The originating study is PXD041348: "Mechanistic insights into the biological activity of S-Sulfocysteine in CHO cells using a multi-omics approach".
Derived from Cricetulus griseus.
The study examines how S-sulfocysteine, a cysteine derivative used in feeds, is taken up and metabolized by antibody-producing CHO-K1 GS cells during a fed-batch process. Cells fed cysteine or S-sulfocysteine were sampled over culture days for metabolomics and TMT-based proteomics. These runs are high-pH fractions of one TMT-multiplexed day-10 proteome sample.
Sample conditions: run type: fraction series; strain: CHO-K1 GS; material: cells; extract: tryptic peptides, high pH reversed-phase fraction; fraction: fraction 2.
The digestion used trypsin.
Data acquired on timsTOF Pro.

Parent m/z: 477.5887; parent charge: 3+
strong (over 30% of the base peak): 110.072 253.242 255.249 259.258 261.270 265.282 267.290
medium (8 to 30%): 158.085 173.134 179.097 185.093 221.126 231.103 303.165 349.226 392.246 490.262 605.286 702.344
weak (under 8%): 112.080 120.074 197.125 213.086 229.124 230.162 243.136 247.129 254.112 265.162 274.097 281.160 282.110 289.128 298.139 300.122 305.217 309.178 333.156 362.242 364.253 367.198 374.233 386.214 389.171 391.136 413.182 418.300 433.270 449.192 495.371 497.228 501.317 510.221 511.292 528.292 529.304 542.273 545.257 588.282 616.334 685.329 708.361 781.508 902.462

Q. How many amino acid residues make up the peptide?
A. 10 amino acid residues.

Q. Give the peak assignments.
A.
  110.072 imm H
  392.246 b1
  702.344 y6
  490.262 y4
  605.286 y5
  364.253 a1
  529.304 b2
  501.317 a2
  511.292 b2-H2O
  616.334 b3
  902.462 y8

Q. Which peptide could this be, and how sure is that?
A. (tmtpro)-SHSLPDSLDR
Probability: 99%

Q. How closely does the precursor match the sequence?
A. Compared with the calculated m/z (477.5901), the error amounts to -3.0 ppm.